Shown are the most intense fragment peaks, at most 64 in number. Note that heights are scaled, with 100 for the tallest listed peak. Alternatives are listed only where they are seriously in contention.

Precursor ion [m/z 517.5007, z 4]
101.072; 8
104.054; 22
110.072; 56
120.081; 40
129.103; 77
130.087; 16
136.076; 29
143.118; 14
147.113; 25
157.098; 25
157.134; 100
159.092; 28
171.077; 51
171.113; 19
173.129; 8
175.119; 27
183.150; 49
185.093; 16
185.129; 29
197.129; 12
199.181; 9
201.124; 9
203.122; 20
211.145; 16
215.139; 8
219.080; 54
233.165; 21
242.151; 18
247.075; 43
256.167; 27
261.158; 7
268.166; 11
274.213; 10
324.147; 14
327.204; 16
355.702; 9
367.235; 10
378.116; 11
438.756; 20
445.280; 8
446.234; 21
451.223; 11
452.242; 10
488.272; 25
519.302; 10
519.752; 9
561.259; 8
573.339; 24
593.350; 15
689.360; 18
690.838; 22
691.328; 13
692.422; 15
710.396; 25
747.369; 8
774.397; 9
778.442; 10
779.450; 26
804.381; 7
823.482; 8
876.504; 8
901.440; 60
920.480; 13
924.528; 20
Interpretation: DMMVPIGVWHPDKDAAER, probability 0.99
Mods: none; Elemental formula: C90H139N25O27S2; Monoisotopic mass: 2065.9714 Da; Precursor error: +1.1 ppm; Matched intensity: 30%; Backbone bonds with an ion: 10 of 17; Protein match: S-adenosyl-L-methionine-dependent methyltransferase (NCU04910, Q7S3V7); Position in protein: 286-303; Organism: Neurospora crassa; Neutral mass: 2065.974 Da
Peak identities:
M immonium: 104.054
H immonium: 110.072
W immonium: 159.092
y1: 175.119
a2: 219.080
b2: 247.075
internal-PIG: 268.166
internal-VPIG: 367.235
b3: 378.116
y4: 446.234
y8++: 451.223
y9++: 519.752
y5: 561.259
y6: 689.360
y12++: 690.838
y7: 804.381
y8: 901.440

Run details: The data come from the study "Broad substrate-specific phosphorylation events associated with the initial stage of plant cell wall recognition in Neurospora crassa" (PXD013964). The sample analysed here came from Neurospora crassa. Conditions of this sample: strain: FGSC 2489; genotype: wild type; medium: Vogel's salts, pre-grown on 2% sucrose; treatment: cellobiose; dose: 0.5%; time: 2 minute. The protease used was trypsin. Measurements were performed with Q Exactive as the instrument.